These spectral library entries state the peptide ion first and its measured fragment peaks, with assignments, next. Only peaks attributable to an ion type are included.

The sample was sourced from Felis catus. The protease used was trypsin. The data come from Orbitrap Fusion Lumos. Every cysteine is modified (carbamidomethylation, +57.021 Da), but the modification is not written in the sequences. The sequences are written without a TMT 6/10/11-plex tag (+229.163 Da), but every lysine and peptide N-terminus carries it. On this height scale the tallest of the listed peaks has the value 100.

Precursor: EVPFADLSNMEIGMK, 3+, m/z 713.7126
564.338 = 100 <y3>
889.469 = 91 <b6 isotope>
888.466 = 84 <b6>
376.276 = 81 <y1>
230.170 = 77 <tag ion>
458.282 = 68 <b2>
677.422 = 51 <y4>
120.081 = 47 <imm(F)>
702.403 = 37 <b4>
806.467 = 30 <y5>
507.317 = 26 <y2>
773.441 = 26 <b5>
359.212 = 21 <b1>
1121.548 = 19 <y8-NH3>
1202.629 = 14 <b9>
104.053 = 12 <imm(M)>
Estimated confidence: confident, 99%

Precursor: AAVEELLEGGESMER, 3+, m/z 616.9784
729.396 = 100 <b5>
765.318 = 56 <y7>
842.480 = 54 <b6>
894.360 = 42 <y8>
230.170 = 31 <tag ion>
600.354 = 31 <b4>
522.233 = 18 <y4>
471.313 = 18 <b3>
708.296 = 13 <y6>
175.119 = 12 <y1>
1007.443 = 12 <y9>
372.244 = 11 <b2>
102.055 = 11 <imm(E)>
876.350 = 11 <y8-H2O>
701.403 = 10 <a5>
243.133 = 10 <int EL>
301.207 = 6 <b1>
158.092 = 5 <y1-NH3>
187.070 = 4 <int EG>
435.199 = 4 <y3>
Estimated confidence: confident, 99%

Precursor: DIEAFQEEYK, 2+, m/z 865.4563
230.170 = 100 <tag ion>
345.196 = 56 <b1>
376.275 = 43 <y1>
658.359 = 43 <b4>
587.324 = 40 <b3>
856.443 = 37 <precursor-H2O^2+>
539.337 = 32 <y2>
933.487 = 27 <b6>
1072.553 = 23 <y6>
668.382 = 22 <y3>
120.080 = 18 <imm(F)>
630.364 = 18 <a4>
430.285 = 17 <a2>
Estimated confidence: confident, 99%

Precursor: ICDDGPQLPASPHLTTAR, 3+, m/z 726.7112
1050.567 = 100 <y10>
230.170 = 81 <tag ion>
790.361 = 55 <b5>
1015.475 = 33 <b7>
733.337 = 28 <b4>
343.254 = 20 <b1>
175.119 = 17 <y1>
1128.552 = 17 <b8>
882.480 = 15 <y8>
561.335 = 13 <y5>
795.447 = 13 <y7>
110.071 = 11 <imm(H)>
349.699 = 10 <y6^2+>
503.288 = 10 <b2>
Estimated confidence: confident, 99%

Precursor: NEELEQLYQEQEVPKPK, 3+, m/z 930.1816
927.639 = 100 <y4>
473.328 = 64 <y2>
972.482 = 61 <b6>
464.323 = 58 <y4^2+>
1085.567 = 53 <b7>
844.424 = 35 <b5>
602.298 = 35 <b3>
230.170 = 32 <tag ion>
715.383 = 29 <b4>
1248.630 = 21 <b8>
924.841 = 20 <precursor-NH3^3+ isotope>
513.857 = 19 <y5^2+>
136.075 = 17 <imm(Y)>
1026.707 = 16 <y5>
258.108 = 16 <int EQ>
455.318 = 15 <y2-H2O>
376.275 = 11 <y1>
473.256 = 11 <b2>
240.097 = 10 <int EQ-H2O>
944.487 = 10 <a6>
642.407 = 9 <y7^2+>
1376.692 = 9 <b9>
924.512 = 9 <precursor-NH3^3+>
1155.748 = 8 <y6>
1283.806 = 8 <y7>
101.071 = 7 <imm(Q)>
292.129 = 7 <int YQ>
344.213 = 7 <b1>
852.490 = 7 <y10^2+>
706.927 = 6 <y8^2+>
405.212 = 6 <int QLY>
421.172 = 6 <int YQE>
830.586 = 6 <y3>
770.960 = 6 <y9^2+>
816.431 = 5 <a5>
386.167 = 5 <int QEQ>
1067.555 = 5 <b7-H2O>
102.054 = 4 <imm(E)>
1505.740 = 4 <b10>
371.192 = 4 <int LEQ>
Estimated confidence: confident, 99%